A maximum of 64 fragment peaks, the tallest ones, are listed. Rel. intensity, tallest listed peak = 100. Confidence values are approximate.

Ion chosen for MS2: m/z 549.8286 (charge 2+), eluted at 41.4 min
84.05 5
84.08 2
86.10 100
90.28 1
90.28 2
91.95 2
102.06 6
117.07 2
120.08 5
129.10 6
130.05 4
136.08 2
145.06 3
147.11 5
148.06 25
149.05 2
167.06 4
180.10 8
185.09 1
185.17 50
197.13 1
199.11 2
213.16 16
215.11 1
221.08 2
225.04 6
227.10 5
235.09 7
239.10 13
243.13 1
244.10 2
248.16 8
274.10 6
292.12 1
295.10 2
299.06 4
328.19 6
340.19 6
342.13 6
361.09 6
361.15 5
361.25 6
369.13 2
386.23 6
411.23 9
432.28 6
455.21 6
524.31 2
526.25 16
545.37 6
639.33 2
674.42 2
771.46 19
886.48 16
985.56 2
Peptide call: IVDPELAITK - low or IVDPEIALTK - low
The sequence fits with Ile and with Leu.
Precursor neutral mass: 1097.643 Da
Peaks accounted for under the best match:
84.05 5 immonium E-H2O
84.08 2 immonium K-NH3
86.10 100 immonium L/I
90.28 1 none
90.28 2 none
91.95 2 none
102.06 6 immonium E
117.07 2 none
120.08 5 none
129.10 6 y1-H2O
130.05 4 none
136.08 2 none
145.06 3 none
147.11 5 y1
148.06 25 none
149.05 2 none
167.06 4 none
180.10 8 none
185.09 1 none
185.17 50 a2
197.13 1 none
199.11 2 int. PE-CO
213.16 16 b2
215.11 1 int. VD
221.08 2 none
225.04 6 none
227.10 5 int. PE
235.09 7 none
239.10 13 none
243.13 1 none
244.10 2 none
248.16 8 y2
274.10 6 none
292.12 1 none
295.10 2 none
299.06 4 none
328.19 6 b3
340.19 6 int. PEL
342.13 6 int. DPE
361.09 6 none
361.15 5 none
361.25 6 y3
369.13 2 none
386.23 6 y7 2+
411.23 9 int. PELA
432.28 6 y4
455.21 6 int. DPEL
524.31 2 int. PELAI
526.25 16 none
545.37 6 y5
639.33 2 none
674.42 2 y6
771.46 19 y7
886.48 16 y8
985.56 2 y9

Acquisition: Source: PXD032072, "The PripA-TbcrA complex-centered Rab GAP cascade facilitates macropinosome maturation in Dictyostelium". Organism: Dictyostelium discoideum. The protein sample was treated with trypsin for digestion. Acquisition details: instrument Q Exactive, fragmentation HCD.